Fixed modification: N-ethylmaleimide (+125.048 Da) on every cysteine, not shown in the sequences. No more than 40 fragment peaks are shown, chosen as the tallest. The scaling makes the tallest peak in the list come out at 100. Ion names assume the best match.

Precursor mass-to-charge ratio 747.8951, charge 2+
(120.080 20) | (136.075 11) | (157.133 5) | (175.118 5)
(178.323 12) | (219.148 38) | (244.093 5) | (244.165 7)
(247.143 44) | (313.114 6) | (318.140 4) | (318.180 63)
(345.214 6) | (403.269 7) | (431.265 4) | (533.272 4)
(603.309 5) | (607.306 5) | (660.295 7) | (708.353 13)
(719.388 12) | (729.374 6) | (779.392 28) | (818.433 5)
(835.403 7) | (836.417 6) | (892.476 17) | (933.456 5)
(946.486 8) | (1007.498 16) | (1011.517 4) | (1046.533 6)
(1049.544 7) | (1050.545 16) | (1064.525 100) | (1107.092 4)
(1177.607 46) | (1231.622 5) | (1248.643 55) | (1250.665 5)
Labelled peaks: 120.080: immonium F | 219.148: a2 | 244.165: y2 | 247.143: b2 | 318.180: b3 | 345.214: y3 | 403.269: a4 | 431.265: b4 | 603.309: b6 | 607.306: y5 | 708.353: y6 | 779.392: y7 | 892.476: y8 | 1007.498: y9 | 1064.525: y10 | 1177.607: y11 | 1231.622: y12-NH3 | 1248.643: y12
Match: VFALGDIATFDTPK [confident, 99%]
Precursor mass error: -0.6 ppm | Share of listed intensity explained: 76% | Measured neutral mass: 1493.776 Da | Residues whose order the peaks leave open: V1-F2, F10-D11, P13-K14

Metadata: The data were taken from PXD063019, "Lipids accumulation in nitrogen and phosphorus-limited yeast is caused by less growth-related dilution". Organisms in this study: Yarrowia lipolytica and Rhodotorula toruloides. Sample details: strain: IFO0880; material: cells; method: label-free data-dependent acquisition, Orbitrap Fusion Lumos. Proteins were proteolysed with trypsin. Fragmentation | HCD.